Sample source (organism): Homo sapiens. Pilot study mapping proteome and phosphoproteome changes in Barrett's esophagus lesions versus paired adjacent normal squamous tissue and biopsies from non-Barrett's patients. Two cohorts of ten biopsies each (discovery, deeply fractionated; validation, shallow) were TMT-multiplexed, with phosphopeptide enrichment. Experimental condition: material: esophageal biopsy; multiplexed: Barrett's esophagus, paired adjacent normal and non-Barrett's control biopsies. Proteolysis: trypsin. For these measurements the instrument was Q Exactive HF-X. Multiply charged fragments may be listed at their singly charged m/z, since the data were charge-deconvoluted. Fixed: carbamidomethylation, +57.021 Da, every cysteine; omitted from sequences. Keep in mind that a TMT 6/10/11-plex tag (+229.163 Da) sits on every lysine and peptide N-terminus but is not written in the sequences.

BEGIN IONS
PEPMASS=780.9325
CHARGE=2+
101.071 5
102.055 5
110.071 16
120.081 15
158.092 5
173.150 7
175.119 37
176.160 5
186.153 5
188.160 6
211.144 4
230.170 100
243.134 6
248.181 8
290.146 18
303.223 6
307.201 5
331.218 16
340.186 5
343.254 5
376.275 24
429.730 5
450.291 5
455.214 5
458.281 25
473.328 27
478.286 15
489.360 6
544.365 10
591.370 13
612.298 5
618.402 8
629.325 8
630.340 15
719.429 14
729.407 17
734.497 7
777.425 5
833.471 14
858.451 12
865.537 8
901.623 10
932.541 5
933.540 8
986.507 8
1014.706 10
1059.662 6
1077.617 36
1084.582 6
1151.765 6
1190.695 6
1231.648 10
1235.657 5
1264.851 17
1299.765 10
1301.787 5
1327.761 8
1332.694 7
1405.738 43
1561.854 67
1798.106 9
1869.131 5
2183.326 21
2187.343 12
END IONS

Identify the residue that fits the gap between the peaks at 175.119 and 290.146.
Subtraction gives 115.027, which matches the residue mass of aspartate (D) (115.027).

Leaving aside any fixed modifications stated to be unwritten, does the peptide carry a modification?
No reportable modification.

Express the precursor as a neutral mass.
Mass (neutral) 1559.850 Da, computed as (m/z − 1.00728) × 2.

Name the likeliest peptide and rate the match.
TFIQNVPLEDR (prob. 99%)

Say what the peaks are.
Q immonium 101.071
E immonium 102.055
F immonium 120.081
y1-17 158.092
y1 175.119
tag ion 230.170
y2 290.146
a1 303.223
b1 331.218
int PLE 340.186
a2 450.291
int PLED 455.214
b2 478.286
b3 591.370
y5-17 612.298
y5 629.325
b4 719.429
b5 833.471
b6 932.541

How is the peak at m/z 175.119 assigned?
What appears at m/z 175.119 is y1, namely the last residue (R), charge 1+.

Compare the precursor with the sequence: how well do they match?
Expected m/z 780.9328; deviation -0.4 ppm.

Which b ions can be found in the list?
b1, b2, b3, b4, b5 and b6.

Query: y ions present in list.
y1, y2 and y5.